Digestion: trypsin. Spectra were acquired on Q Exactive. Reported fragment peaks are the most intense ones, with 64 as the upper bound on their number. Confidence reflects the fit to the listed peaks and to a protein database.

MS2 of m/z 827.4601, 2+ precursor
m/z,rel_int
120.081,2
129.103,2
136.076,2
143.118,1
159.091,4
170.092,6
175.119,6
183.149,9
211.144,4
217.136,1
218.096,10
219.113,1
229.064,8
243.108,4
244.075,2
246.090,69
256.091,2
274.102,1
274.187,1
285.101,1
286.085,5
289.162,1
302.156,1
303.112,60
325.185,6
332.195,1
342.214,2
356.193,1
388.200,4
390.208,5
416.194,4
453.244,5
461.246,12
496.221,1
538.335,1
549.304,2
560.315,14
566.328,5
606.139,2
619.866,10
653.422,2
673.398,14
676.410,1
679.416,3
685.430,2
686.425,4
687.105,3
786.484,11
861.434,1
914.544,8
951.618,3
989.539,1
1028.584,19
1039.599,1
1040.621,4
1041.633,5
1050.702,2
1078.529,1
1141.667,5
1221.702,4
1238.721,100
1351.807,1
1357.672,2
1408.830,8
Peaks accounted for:
y1 +R 175.12
y2 +N 289.16
y3 +T 390.21
y4 +A 461.25
y5 +V 560.32
y6 +I 673.40
y7 +L 786.48
y8 +Q 914.54
y9 +N 1028.58
y10 +I 1141.67
y11 +P 1238.72
y11++ 619.87
y12 +L 1351.81
y12++ 676.41
y13 +G 1408.83
b2 +NM 246.09
b3 +G 303.11
b4 +L 416.19
y11-NH3 1221.70
b2-NH3 229.06
b3-H2O 285.10
b3-NH3 286.09
b5-NH3 496.22
a2 218.10
a4 388.20
int(LP-CO) 183.15
int(LP) 211.14
int(NQ) 243.11
int(PIN) 325.19
int(INQ) 356.19
int(PINQ) 453.24
int(PINQL) 566.33
int(PINQLI) 679.42
Best candidate: NMGLPINQLIVATNR (0.99)
PTMs: none | Molecular formula: C71H124N22O21S | Theoretical neutral mass: 1652.9032 Da | Precursor mass error: +1.5 ppm | Backbone bonds with an ion: 13 of 14 | Precursor neutral mass: 1652.906 Da | Residues the ladder does not order: N1-M2